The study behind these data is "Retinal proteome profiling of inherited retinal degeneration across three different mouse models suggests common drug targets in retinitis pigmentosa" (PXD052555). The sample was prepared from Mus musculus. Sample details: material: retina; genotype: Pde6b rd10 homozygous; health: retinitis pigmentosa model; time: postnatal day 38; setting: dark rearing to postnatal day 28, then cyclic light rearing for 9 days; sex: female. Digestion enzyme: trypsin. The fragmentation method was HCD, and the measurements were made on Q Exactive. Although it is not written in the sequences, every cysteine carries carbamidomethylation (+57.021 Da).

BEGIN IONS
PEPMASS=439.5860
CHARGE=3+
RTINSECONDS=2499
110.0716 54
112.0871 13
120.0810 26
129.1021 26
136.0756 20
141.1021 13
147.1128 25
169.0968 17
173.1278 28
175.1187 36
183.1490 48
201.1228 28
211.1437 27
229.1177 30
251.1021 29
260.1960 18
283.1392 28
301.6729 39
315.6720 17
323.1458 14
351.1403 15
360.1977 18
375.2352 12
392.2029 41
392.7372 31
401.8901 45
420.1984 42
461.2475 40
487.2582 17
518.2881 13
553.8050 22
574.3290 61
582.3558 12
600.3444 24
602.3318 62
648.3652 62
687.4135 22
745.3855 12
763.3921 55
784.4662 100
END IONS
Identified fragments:
| m/z | ion |
|---|---|
| 175.1187 | y1 |
| 360.1977 | y3 |
| 461.2475 | y4 |
| 574.3290 | y5 |
| 687.4135 | y6 |
| 784.4662 | y7 |
| 392.7372 | y7^2+ |
| 518.2881 | y9^2+ |
| 553.8050 | y10^2+ |
| 602.3318 | y11^2+ |
| 401.8901 | y11^3+ |
| 211.1437 | b2 |
| 315.6720 | b6^2+ |
| 183.1490 | a2 |
| 141.1021 | int PA-28 |
| 169.0968 | int PA |
| 283.1392 | int PAN |
| 323.1458 | int ANH |
| 420.1984 | int PANH |
| 110.0716 | Imm-H |
| 112.0871 | Imm-R-17 |
What it could be: {"LPANHPLLTGQR": 0.99}
Formula: C58H97N19O16
Precursor mass error: +0.1 ppm
Matched intensity: 58%
Bond coverage: 9 of 11
Taxon: Mus musculus
Precursor neutral mass: 1315.736 Da
Order not fixed by the main ion series: N4-H5, G10-Q11